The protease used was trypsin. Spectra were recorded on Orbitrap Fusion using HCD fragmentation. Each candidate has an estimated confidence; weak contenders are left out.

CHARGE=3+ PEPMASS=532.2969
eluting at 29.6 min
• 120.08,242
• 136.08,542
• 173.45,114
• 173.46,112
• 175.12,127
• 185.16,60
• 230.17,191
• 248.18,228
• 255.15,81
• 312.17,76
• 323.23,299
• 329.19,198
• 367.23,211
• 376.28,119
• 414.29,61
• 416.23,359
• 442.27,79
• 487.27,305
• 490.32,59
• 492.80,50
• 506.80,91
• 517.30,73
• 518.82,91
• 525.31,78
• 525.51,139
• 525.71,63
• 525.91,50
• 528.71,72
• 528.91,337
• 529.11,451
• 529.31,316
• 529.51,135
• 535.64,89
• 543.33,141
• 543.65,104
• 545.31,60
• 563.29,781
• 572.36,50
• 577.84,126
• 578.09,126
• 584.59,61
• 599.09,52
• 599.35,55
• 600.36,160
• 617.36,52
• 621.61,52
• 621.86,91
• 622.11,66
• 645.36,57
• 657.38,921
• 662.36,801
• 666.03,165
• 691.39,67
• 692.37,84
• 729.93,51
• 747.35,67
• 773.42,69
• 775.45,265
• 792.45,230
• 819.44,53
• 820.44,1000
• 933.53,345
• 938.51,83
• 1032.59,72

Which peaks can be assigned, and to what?
- 820.44: b5
- 657.38: b4
- 662.36: y6
- 563.29: y5
- 136.08: Y immonium
- 416.23: y4
- 933.53: b6
- 487.27: b2
- 775.45: y7
- 120.08: F immonium
- 792.45: a5
- 329.19: y3
- 230.17: whole tag
- 600.36: b3
- 175.12: y1
- 938.51: y8
- 255.15: y2-NH3
- 312.17: y3-NH3
- 1032.59: b7
- 572.36: a3

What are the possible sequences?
{"(+229.16)-EQLGYIVFSGPR": "almost certain"}